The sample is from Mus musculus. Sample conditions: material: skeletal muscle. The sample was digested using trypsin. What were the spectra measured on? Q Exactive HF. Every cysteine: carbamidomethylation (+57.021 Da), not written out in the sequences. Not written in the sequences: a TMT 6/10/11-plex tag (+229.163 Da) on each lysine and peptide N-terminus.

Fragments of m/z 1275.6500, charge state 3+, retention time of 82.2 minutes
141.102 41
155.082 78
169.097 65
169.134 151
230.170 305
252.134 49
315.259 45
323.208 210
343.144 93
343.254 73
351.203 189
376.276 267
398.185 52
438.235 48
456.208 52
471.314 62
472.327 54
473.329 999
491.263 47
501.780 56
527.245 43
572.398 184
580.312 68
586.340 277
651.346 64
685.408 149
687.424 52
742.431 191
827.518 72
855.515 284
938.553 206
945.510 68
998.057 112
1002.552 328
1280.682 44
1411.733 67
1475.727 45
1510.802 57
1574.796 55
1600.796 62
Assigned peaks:
| m/z | ion |
|---|---|
| 376.276 | y1 |
| 473.329 | y2 |
| 572.398 | y3 |
| 687.424 | y4 |
| 945.510 | y6 |
| 1600.796 | y13 |
| 343.254 | b1 |
| 471.314 | b2 |
| 586.340 | b3 |
| 685.408 | b4 |
| 742.431 | b5 |
| 855.515 | b6 |
| 1002.552 | b7 |
| 1475.727 | b12 |
| 1574.796 | b13 |
| 938.553 | b7-CH4SO |
| 1280.682 | b11-CH4SO |
| 1411.733 | b12-CH4SO |
| 1510.802 | b13-CH4SO |
| 315.259 | a1 |
| 827.518 | a6 |
| 141.102 | int. AP-CO |
| 155.082 | int. PG |
| 169.097 | int. AP |
| 252.134 | int. PGP |
| 343.144 | int. PMGG |
| 351.203 | int. VPGP |
| 438.235 | int. PGPVS |
| 456.208 | int. PASEA |
| 527.245 | int. PASEAA |
| 230.170 | cleaved tag |
Putative IDs:
#1 IQDVGLM(+15.99)PMGGMVPGPVSAAAPASEAAEEEDVPK	90%
Mods: oxidation on M7; Formula: C159[13C]8H272N38[15N]2O55S3; Monoisotopic mass: 3823.9088 Da; Bonds covered: 15 of 33; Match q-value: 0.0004; Source protein: Large ribosomal subunit protein bL12m (Mrpl12, Q9DB15); Organism: Mus musculus; Observed mass: 3823.928 Da